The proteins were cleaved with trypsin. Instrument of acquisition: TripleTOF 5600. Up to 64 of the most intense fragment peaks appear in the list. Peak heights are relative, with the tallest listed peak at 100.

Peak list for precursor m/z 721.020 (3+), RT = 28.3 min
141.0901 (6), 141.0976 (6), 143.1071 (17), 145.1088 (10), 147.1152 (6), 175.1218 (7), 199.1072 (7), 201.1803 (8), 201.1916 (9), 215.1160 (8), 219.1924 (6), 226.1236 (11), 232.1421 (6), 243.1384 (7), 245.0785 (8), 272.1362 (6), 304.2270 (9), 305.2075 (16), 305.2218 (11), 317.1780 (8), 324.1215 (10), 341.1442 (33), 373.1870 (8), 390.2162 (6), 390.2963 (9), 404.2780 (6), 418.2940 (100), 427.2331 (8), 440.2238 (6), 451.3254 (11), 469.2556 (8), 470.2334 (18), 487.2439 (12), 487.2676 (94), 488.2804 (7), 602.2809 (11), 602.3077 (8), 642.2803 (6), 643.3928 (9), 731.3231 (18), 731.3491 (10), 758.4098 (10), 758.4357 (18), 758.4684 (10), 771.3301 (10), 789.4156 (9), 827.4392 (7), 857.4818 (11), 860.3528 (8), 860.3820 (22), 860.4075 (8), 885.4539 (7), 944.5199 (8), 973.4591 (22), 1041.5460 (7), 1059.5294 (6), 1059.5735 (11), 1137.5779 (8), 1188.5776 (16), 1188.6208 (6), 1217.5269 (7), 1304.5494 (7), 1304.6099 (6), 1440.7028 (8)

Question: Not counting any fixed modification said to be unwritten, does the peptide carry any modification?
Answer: Yes - an iTRAQ 8-plex tag on the N-terminus.

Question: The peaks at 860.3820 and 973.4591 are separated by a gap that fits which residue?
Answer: The gap amounts to 113.0771; the matching residue is leucine or isoleucine (L/I) at residue mass 113.0841.

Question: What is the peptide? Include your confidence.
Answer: [iTRAQ8plex]-LPQDVSDEIEEDPTGGR (0.99)

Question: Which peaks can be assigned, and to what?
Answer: y1 at 175.1218, int(PT) at 199.1072, y2-NH3 at 215.1160, y2 at 232.1421, int(DE) at 245.0785, y3-NH3 at 272.1362, int(PQD) at 341.1442, y4-NH3 at 373.1870, y4 at 390.2162, a1 at 390.2963, b1 at 418.2940, y5-H2O at 469.2556, y5-NH3 at 470.2334, y5 at 487.2676, y6 at 602.2809, y7 at 731.3231, b4 at 758.4357, y8 at 860.3820, b6 at 944.5199, y9 at 973.4591, b7-H2O at 1041.5460, b7 at 1059.5735, b8 at 1188.6208, y11 at 1217.5269, y12 at 1304.5494

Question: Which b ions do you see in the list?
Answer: b1, b4, b6, b7 and b8.

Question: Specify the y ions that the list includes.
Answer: y1, y2, y4, y5, y6, y7, y8, y9, y11 and y12.

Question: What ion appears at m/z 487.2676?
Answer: Ion y5 is the peak at m/z 487.2676: the last 5 residues (PTGGR), charge 1+.

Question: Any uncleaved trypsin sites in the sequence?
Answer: No, none.